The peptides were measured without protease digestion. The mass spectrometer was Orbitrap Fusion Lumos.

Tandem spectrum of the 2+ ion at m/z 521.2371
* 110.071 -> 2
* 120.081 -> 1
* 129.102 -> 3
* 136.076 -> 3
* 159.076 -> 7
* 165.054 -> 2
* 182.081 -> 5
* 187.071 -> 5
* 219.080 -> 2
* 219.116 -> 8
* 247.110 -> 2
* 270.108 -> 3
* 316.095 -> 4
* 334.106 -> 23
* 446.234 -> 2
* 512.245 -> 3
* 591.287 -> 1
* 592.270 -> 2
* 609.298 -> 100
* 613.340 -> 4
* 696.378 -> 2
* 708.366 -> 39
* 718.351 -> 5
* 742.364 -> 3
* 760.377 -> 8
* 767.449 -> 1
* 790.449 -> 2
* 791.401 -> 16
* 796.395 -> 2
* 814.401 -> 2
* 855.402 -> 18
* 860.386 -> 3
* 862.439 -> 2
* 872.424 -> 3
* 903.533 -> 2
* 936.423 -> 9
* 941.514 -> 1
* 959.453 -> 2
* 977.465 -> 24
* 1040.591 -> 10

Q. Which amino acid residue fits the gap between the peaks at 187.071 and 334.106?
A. gap=147.035; residue=methionine (M) with oxidation; residue mass=147.035

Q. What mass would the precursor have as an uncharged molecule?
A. 1040.460 Da, from (m/z − 1.00728) × 2.

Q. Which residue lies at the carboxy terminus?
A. Tyrosine (Y)

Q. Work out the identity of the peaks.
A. 136.076 -> imm(Y); 159.076 -> a2; 182.081 -> y1; 187.071 -> b2; 219.080 -> internal-AM(ox); 219.116 -> internal-M(ox)V-CO; 247.110 -> internal-M(ox)V; 270.108 -> b3-CH4SO; 316.095 -> b3-H2O; 334.106 -> b3; 512.245 -> y4; 591.287 -> y5-H2O; 592.270 -> y5-NH3; 609.298 -> y5; 708.366 -> y6; 791.401 -> y7-CH4SO; 796.395 -> b8-CH4SO; 855.402 -> y7; 860.386 -> b8; 862.439 -> y8-CH4SO

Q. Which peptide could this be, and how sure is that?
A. DAM(ox)VPRSSY - 0.99

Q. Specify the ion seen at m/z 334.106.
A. At m/z 334.106: b3, corresponding to the first 3 residues (DAM), charge 1+.